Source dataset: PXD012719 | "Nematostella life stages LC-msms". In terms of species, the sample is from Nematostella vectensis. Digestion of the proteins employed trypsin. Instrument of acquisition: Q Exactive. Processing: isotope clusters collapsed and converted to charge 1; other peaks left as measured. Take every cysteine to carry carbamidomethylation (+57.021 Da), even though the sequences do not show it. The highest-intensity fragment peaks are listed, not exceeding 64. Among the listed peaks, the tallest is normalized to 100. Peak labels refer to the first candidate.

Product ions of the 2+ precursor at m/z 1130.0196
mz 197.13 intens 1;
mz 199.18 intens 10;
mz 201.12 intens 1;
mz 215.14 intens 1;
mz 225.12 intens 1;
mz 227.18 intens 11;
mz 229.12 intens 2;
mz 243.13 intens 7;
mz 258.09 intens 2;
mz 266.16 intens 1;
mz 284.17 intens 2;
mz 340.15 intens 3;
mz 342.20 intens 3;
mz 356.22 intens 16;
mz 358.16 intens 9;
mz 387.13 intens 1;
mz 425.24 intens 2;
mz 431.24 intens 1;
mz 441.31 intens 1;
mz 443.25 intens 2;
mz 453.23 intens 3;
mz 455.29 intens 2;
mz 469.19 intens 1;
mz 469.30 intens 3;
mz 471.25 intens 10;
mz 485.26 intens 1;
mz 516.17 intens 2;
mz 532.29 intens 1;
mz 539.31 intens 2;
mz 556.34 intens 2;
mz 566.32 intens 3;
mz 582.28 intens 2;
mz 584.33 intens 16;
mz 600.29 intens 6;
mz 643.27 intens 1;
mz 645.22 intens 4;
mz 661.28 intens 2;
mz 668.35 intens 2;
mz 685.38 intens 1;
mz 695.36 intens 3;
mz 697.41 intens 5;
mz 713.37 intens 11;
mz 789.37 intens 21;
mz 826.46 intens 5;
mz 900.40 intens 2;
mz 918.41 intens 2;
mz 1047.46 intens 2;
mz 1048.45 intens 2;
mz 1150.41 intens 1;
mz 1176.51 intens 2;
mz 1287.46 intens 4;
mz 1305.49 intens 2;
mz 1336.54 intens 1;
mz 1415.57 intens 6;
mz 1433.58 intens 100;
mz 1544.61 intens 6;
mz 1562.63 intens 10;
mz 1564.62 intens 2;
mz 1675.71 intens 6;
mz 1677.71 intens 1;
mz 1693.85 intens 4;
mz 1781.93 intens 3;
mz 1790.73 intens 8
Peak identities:
m/z 199.18: a2
m/z 201.12: LD-CO internal
m/z 215.14: IE-CO internal
m/z 225.12: IE-H2O internal
m/z 227.18: b2
m/z 229.12: LD internal
m/z 243.13: IE internal
m/z 258.09: PC internal
m/z 266.16: y2-H2O
m/z 284.17: y2
m/z 340.15: ELD-H2O internal
m/z 342.20: LDL internal
m/z 356.22: b3
m/z 358.16: ELD internal
m/z 387.13: EPC internal
m/z 431.24: y3
m/z 441.31: a4
m/z 469.30: b4
m/z 471.25: IELD internal
m/z 516.17: EPCE internal
m/z 532.29: y4
m/z 556.34: a5
m/z 566.32: b5-H2O
m/z 584.33: b5
m/z 643.27: PCTFH internal
m/z 645.22: PCEEE internal
m/z 697.41: b6
m/z 789.37: y6
m/z 826.46: b7
m/z 900.40: y7-H2O
m/z 918.41: y7
m/z 1047.46: y8
m/z 1176.51: y9
m/z 1336.54: y10
m/z 1415.57: y11-H2O
m/z 1433.58: y11
m/z 1544.61: y12-H2O
m/z 1562.63: y12
m/z 1675.71: y13
m/z 1790.73: y14
Best candidate: LIELDLEPCEEEPCTFHK
Confidence: 99%
Modifications: only the fixed ones
Theoretical neutral mass: 2258.0235 Da
Precursor error: +0.5 ppm
Cleavages seen: 14 of 17
Species: Nematostella vectensis
Neutral mass: 2258.025 Da
Order not fixed by the main ion series: P13-C14, H17-K18